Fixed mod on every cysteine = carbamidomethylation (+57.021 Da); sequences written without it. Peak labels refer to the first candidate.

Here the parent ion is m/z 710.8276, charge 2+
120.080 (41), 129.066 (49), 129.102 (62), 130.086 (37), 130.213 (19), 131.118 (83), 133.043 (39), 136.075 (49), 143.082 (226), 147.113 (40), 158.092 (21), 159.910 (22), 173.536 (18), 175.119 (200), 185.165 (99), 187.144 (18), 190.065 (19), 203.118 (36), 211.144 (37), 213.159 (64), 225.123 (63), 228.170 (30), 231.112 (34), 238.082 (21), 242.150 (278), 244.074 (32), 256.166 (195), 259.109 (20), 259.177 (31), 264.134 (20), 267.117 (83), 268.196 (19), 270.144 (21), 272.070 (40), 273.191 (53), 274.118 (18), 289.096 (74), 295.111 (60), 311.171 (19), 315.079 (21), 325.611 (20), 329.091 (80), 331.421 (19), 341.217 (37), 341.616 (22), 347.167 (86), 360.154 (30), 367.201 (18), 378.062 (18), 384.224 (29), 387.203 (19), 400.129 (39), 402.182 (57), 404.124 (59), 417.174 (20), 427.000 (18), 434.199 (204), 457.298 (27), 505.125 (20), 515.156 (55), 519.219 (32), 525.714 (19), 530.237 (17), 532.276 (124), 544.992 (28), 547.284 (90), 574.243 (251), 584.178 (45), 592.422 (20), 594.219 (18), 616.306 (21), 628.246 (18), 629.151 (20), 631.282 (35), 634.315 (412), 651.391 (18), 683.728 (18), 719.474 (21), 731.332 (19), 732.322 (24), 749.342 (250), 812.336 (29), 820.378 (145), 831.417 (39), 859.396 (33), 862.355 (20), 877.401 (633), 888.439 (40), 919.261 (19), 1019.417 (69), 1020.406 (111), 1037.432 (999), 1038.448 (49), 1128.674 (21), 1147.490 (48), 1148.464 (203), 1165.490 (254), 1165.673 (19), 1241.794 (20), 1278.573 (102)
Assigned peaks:
* 175.119 = y1+
* 347.167 = y3+
* 434.199 = y4+
* 547.284 = y5+
* 634.315 = y6+
* 749.342 = y7+
* 820.378 = y8+
* 877.401 = y9+
* 1037.432 = y10+
* 519.219 = y10++
* 1165.490 = y11+
* 1278.573 = y12+
* 143.082 = b1+
* 256.166 = b2+
* 384.224 = b3+
* 158.092 = y1-NH3+
* 417.174 = y4-NH3+
* 616.306 = y6-H2O+
* 731.332 = y7-H2O+
* 732.322 = y7-NH3+
* 402.182 = y8-NH3++
* 859.396 = y9-H2O+
* 1019.417 = y10-H2O+
* 1020.406 = y10-NH3+
* 1148.464 = y11-NH3+
* 574.243 = y11-H2O++
* 631.282 = y12-NH3++
* 367.201 = b3-NH3+
* 228.170 = a2+
* 129.066 = GA internal
* 242.150 = LQ internal
* 289.096 = QC internal
* 404.124 = CGAD internal
* 133.043 = imm(C(cam))
Proposed peptide: [Carbamyl]-VLQCGADSLSGDR (secure, 99%)
Mods: carbamylation on the N-terminus
Elemental formula: C55H93N19O23S
Monoisotopic mass: 1419.6412 Da
Mass error: -0.4 ppm
Explained intensity: 70%
Neutral mass: 1419.641 Da

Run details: Species of origin: Homo sapiens. Experimental condition: clinical group: histologically normal; time: adult; material: monocytes; extract: basic reversed-phase peptide fractionation; method: basic reversed-phase fractionation, LTQ Orbitrap Elite; fraction: 18. For these spectra the fragmentation method was HCD.